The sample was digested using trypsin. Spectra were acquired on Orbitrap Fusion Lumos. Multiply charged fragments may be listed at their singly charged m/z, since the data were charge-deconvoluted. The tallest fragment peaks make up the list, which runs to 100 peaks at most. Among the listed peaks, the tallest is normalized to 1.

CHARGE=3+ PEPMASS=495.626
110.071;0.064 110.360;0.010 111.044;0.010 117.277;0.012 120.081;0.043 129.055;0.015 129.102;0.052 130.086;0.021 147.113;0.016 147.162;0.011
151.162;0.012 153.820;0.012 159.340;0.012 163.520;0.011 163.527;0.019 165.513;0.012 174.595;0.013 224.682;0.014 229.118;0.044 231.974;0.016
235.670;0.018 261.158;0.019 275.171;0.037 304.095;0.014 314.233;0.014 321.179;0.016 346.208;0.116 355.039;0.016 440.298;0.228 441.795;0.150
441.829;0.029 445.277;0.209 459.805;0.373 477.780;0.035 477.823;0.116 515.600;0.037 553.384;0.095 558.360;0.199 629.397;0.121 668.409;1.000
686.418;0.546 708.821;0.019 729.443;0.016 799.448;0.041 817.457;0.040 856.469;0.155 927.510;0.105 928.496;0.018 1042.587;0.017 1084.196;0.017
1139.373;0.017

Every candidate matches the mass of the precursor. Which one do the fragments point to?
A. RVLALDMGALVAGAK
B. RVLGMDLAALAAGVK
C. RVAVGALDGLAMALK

The answer is A. A count of matched b and y ions gives 14 for A, 6 for B and 1 for C.

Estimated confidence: almost certain, 99%
Ion assignments: 120.081: b2-NH3^2+; 129.102: y1-H2O; 130.086: y1-NH3; 147.113: y1; 229.118: internal-LD; 275.171: y3; 304.095: internal-DMG; 346.208: y4; 440.298: b4; 445.277: y5; 553.384: b5; 558.360: y6; 629.397: y7; 668.409: b6; 686.418: y8; 799.448: b7; 817.457: y9; 856.469: b8; 927.510: b9